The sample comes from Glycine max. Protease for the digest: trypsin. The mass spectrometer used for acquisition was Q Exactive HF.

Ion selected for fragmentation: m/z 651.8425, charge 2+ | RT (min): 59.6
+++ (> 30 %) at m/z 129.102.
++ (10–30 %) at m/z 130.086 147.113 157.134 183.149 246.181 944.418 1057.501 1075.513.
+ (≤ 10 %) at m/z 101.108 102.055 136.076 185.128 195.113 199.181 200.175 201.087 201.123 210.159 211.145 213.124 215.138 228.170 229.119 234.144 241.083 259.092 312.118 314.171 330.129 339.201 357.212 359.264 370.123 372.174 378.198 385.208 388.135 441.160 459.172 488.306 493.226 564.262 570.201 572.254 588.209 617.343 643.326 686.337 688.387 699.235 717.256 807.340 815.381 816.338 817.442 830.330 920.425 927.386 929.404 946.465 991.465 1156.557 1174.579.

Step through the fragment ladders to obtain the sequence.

The precursor sits at m/z 651.8425 with charge 2+, so the neutral mass is 1301.670 Da.

Start at 19.018 (water plus a proton) and follow the y series from the C-terminus:
y1 147.113: +128.095 = K
y2 246.181: +99.068 = V
y3 359.264: +113.083 = L/I
y4 488.306: +129.042 = E
y5 617.343: +129.037 = E
y6 688.387: +71.044 = A
y8 946.465: +258.078 = possibly E + E
y9 1075.513: +129.048 = E
y10 1174.579: +99.066 = V
Taking the last y ion from MH+ leaves 128.10 = K

From the N-terminus, the b series, with one proton (1.007) as its origin:
b2 228.170: +227.163 = a gap that fits K + V (order open)
b3 357.212: +129.042 = E
b ion 686.337: +329.125 = a gap, left open
b ion 815.381: +129.044 = E
b ion 944.418: +129.037 = E
b ion 1057.501: +113.083 = L/I
Step from the final b ion to the whole peptide (MH+ - H2O): 227.17 = a gap that fits K + V (order open)

Partial sequence: KVE{258.078}AEELVK. I and L are not distinguished.

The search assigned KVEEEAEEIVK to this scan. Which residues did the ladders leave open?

258.078 = EE (calculated 258.085)
Peptide mass: 1301.671 Da (calculated).

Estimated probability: 99%
Fragment assignments:
a_1: 101.108
immonium E: 102.055
y_1-H2O: 129.102
y_1-NH3: 130.086
y_1: 147.113
a_2: 200.175
int(EA): 201.087
int(VE-CO): 201.123
b_2-H2O: 210.159
b_2-NH3: 211.145
b_2: 228.170
int(VE): 229.119
int(EE-H2O): 241.083
y_2: 246.181
int(EE): 259.092
int(EEA-H2O): 312.118
int(EEA): 330.129
b_3-H2O: 339.201
b_3: 357.212
y_3: 359.264
int(EEE-H2O): 370.123
int(EEI): 372.174
int(EEE): 388.135
int(EEEA): 459.172
y_4: 488.306
y_5: 617.343
p-NH3²⁺: 643.326
b_6: 686.337
y_6: 688.387
b_7: 815.381
b_8-NH3: 927.386
b_8: 944.418
y_8: 946.465
b_9: 1057.501
y_9: 1075.513
y_10: 1174.579
Apparently also in the isolation window: ALEALNEADGSSK (2+, m/z 652.82): b_2 185.128, y_2 234.144, b_3 314.171, y_4 378.198, b_4 385.208, y_5 493.226, y_6 564.262, y_8 807.340, y_9 920.425, y_10 991.465